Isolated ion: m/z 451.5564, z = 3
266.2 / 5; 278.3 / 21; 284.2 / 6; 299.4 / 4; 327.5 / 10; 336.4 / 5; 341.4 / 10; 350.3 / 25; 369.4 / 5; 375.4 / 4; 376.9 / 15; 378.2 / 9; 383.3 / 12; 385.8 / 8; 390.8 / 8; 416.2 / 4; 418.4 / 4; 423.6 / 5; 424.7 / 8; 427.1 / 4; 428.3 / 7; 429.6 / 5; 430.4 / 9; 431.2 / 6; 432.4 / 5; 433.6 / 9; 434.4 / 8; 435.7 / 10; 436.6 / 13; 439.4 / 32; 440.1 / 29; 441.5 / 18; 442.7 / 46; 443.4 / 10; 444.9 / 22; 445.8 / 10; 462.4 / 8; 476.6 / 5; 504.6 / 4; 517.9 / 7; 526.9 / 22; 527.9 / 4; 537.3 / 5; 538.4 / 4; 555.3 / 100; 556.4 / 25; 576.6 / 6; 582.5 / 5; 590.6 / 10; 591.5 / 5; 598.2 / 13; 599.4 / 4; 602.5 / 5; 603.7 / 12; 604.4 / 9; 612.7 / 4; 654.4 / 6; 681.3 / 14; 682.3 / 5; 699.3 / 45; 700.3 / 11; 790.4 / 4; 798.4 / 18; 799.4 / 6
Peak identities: y2 284.2, y5 555.3, y5^2+ 278.3, y6 654.4, b6 699.3, b6^2+ 350.3, b7 798.4, b11^2+ 603.7, y5-H2O 537.3, b6-H2O 681.3, b7-H2O^2+ 390.8, y3 or b6-H2O^2+ 341.4, y8^2+ or b8-H2O^2+ 440.1, y5 isotope 556.4, b6 isotope 700.3, b7 isotope 799.4
Top hit: VEMNQPVVDGHK
Probability correct: 80%
Observed mass: 1351.647 Da

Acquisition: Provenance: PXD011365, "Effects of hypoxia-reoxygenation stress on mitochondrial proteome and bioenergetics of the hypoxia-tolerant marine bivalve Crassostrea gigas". Species: Magallana gigas. Sample details: material: gill mitochondria; extract: phosphoprotein-enriched mitochondrial proteins. Proteins were subjected to digestion with trypsin. The fragment scans are low resolution (about ±0.5 m/z).